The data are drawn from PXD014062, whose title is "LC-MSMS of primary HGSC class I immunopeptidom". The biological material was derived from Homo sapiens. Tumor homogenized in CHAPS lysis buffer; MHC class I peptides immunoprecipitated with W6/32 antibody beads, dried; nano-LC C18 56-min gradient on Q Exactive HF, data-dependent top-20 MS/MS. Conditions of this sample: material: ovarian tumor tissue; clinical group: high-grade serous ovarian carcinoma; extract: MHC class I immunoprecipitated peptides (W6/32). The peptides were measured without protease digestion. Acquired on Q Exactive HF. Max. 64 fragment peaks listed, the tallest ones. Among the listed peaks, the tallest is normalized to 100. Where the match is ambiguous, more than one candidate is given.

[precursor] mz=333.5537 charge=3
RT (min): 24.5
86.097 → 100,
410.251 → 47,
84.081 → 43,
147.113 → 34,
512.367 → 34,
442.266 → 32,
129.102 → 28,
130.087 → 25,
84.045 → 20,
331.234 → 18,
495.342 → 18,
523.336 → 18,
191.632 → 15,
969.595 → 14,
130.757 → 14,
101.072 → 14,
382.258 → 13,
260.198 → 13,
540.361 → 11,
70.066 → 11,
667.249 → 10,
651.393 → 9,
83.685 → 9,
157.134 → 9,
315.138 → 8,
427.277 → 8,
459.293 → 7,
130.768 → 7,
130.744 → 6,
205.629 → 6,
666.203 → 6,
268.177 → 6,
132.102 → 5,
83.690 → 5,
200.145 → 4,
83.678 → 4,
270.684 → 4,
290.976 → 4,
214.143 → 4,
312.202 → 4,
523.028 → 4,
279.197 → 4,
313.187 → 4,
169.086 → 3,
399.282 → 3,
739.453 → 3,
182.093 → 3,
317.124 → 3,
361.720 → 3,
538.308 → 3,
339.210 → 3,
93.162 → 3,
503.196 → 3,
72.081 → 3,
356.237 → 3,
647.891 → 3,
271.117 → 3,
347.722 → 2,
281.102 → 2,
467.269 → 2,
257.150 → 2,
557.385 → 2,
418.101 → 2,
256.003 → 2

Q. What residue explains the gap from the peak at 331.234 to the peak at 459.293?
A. A difference of 128.059 is observed; it matches glutamine (Q), residue mass 128.059.

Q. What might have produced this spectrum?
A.
#1 KRAALQALK	high

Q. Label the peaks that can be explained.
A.
- 84.045: Imm-Q-NH3
- 84.081: Imm-K-NH3
- 86.097: Imm-L/I
- 101.072: Imm-Q
- 129.102: y(1)-H2O
- 130.087: y(1)-NH3
- 147.113: y(1)
- 205.629: b(4)-NH3(2+)
- 214.143: b(4)(2+)
- 260.198: y(2)
- 268.177: b(2)-NH3
- 270.684: b(5)(2+)
- 313.187: int ALQ
- 331.234: y(3)
- 339.210: b(3)-NH3
- 356.237: b(3)
- 361.720: b(7)-NH3(2+)
- 399.282: a(4)
- 410.251: b(4)-NH3
- 427.277: b(4)
- 442.266: y(4)-NH3
- 459.293: y(4)
- 512.367: a(5)
- 523.336: b(5)-NH3
- 540.361: b(5)
- 651.393: b(6)-NH3
- 739.453: b(7)

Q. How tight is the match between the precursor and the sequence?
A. The mass error is -0.4 ppm, as the calculated m/z is 333.5538.